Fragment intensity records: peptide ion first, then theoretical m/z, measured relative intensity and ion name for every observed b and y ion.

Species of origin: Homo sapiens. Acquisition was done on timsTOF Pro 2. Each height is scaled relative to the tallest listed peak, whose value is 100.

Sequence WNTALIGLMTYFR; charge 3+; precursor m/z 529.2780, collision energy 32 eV
301.130 100 b2
586.298 70 y4
717.339 74 y5
756.404 56 b7

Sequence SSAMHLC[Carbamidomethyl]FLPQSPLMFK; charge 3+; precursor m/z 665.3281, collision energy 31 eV
425.728 58 y7++
474.255 57 y8++
627.292 56 b6
635.359 78 y5
684.346 50 y11++
722.391 40 y6
785.381 35 b14++
787.323 42 b7
850.449 49 y7
910.456 64 y15++
934.391 100 b8
947.502 76 y8
1047.475 50 b9
1060.586 23 y9
1480.769 7 y12

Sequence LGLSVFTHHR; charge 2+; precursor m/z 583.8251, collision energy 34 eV
449.237 43 y3
697.353 100 y5
796.421 54 y6
883.453 99 y7
996.537 17 y8

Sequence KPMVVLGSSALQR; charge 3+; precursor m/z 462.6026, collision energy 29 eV
208.634 54 y3++
226.155 59 b2
303.178 55 y2
331.185 41 y6++
357.195 46 b3
416.262 48 y3
456.264 25 b4
487.299 100 y4
555.332 85 b5
574.331 51 y5
661.363 81 y6
668.416 53 b6
718.384 97 y7
725.438 41 b7
812.470 31 b8
831.468 40 y8
899.502 12 b9
970.539 5 b10

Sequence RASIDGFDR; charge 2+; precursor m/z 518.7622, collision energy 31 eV
437.214 88 y3
494.236 59 y4
600.310 51 b6
722.347 100 y6
747.378 50 b7
862.405 41 b8
880.416 52 y8

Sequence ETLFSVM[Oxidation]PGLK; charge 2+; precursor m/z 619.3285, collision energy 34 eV
231.098 52 b2
317.218 44 y3
414.271 100 y4
561.307 39 y5
894.475 55 y8
978.460 25 b9
1007.559 63 y9
1108.607 13 y10